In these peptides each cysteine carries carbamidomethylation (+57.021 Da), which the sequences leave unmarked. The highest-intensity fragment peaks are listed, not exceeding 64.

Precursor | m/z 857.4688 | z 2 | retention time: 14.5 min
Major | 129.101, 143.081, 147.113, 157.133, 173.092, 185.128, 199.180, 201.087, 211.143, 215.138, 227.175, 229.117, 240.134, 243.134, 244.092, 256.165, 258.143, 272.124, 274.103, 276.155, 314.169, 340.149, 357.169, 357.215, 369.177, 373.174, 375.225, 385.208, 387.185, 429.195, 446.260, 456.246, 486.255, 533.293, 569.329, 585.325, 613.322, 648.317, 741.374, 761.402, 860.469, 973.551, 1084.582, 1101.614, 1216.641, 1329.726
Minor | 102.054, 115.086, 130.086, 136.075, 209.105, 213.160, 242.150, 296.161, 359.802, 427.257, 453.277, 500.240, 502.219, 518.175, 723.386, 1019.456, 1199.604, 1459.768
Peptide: LAAELDQLVIDSAVEK
Reliability: very high
Elemental formula: C75H128N18O27
Precursor mass error: +2.0 ppm
Matched intensity: 85%
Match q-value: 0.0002
Neutral mass: 1712.923 Da
Residues whose order the peaks leave open: L1-A2
Peak identities:
- imm(E), 102.054
- int. AA-28, 115.086
- y1-18, 129.101
- y1-17, 130.086
- int. AA, 143.081
- y1, 147.113
- a2, 157.133
- int. AE-28, 173.092
- b2, 185.128
- int. AE, 201.087
- int. LV, 213.160
- int. EL-28, 215.138
- int. LD, 229.117
- int. QL, 242.150
- int. EL, 243.134
- int. DQ, 244.092
- b3, 256.165
- y2-18, 258.143
- int. AAE, 272.124
- int. DSA, 274.103
- y2, 276.155
- int. AEL-18, 296.161
- int. AEL, 314.169
- y3-18, 357.215
- int. DSAV, 373.174
- y3, 375.225
- b4, 385.208
- int. IDSA, 387.185
- int. AELD, 429.195
- y4, 446.260
- int. DQLV, 456.246
- y5, 533.293
- a6, 585.325
- b6, 613.322
- y6, 648.317
- b7, 741.374
- y7, 761.402
- y8, 860.469
- y9, 973.551
- y10-17, 1084.582
- y10, 1101.614
- y11-17, 1199.604
- y11, 1216.641
- y12, 1329.726

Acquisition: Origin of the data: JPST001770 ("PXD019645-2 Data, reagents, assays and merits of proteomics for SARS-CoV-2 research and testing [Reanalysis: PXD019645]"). The proteins had been digested by trypsin. Run on Orbitrap Fusion Lumos.